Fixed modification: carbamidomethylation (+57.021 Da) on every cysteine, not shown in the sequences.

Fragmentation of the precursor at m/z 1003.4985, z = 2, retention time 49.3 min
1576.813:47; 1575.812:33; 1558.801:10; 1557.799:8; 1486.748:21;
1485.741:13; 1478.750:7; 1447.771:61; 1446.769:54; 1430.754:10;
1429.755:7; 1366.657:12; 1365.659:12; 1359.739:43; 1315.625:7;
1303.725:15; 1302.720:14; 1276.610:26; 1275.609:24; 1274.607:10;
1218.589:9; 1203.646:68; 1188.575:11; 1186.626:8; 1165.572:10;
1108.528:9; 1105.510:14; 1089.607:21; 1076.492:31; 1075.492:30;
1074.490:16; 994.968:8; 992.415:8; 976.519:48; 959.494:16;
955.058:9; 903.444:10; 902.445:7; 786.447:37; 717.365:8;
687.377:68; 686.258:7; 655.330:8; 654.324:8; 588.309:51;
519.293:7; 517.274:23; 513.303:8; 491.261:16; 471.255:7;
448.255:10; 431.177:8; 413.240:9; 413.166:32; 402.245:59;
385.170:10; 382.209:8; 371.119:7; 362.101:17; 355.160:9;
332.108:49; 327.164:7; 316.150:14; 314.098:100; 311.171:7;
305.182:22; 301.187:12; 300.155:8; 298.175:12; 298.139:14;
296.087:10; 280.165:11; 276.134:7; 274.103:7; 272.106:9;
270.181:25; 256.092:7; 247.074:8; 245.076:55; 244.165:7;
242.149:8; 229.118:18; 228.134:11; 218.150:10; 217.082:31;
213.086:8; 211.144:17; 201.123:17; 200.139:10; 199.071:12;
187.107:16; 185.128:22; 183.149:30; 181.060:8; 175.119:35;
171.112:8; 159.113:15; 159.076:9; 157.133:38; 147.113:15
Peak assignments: 175.119 (y1 +R), 402.245 (y3 +NI), 517.274 (y4 +D), 588.309 (y5 +A), 687.377 (y6 +V), 786.447 (y7 +V), 976.519 (y8 +W[Trp->Kynurenin]), 1089.607 (y9 +L), 1203.646 (y10 +N), 1302.720 (y11 +V), 1359.739 (y12 +G), 1446.769 (y13 +S), 1575.812 (y14 +E), 245.076 (b2 +DE), 332.108 (b3 +S), 431.177 (b4 +V), 959.494 (y8-NH3), 1186.626 (y10-NH3), 1557.799 (y14-H2O), 314.098 (b3-H2O), 413.166 (b4-H2O), 686.258 (b7-H2O), 217.082 (a2), 159.113 (internal SV-CO), 171.112 (internal VA), 187.107 (internal SV), 200.139 (internal NL-CO), 201.123 (internal VE-CO), 228.134 (internal NL), 229.118 (internal VE), 256.092 (internal ESG-H2O), 270.181 (internal VVA), 274.103 (internal ESG), 298.139 (internal ESV-H2O), 316.150 (internal ESV), 1303.725 (y11 iso1), 1447.771 (y13 iso1), 1558.801 (y14-H2O iso1), 1576.813 (y14 iso1)
What it could be:
- DESVESGVNLW[Trp->Kynurenin]VVADNIR	90%
PTMs: oxidation to kynurenine on W11; Calculated monoisotopic mass: 2004.9752 Da; Precursor error: +3.6 ppm; Bonds covered: 15 of 17; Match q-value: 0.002; Observed mass: 2004.982 Da; Order not fixed by the main ion series: D1-E2, N16-I17

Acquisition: The sample: organism: SEM1b microbial consortium (Ruminiclostridium thermocellum, Coprothermobacter proteolyticus, Methanothermobacter thermautotrophicus and others); material: cells from culture; medium: spruce cellulose medium; time: 13 h. Cleaved with trypsin. Tandem mass spectra were obtained on Q Exactive by means of HCD fragmentation.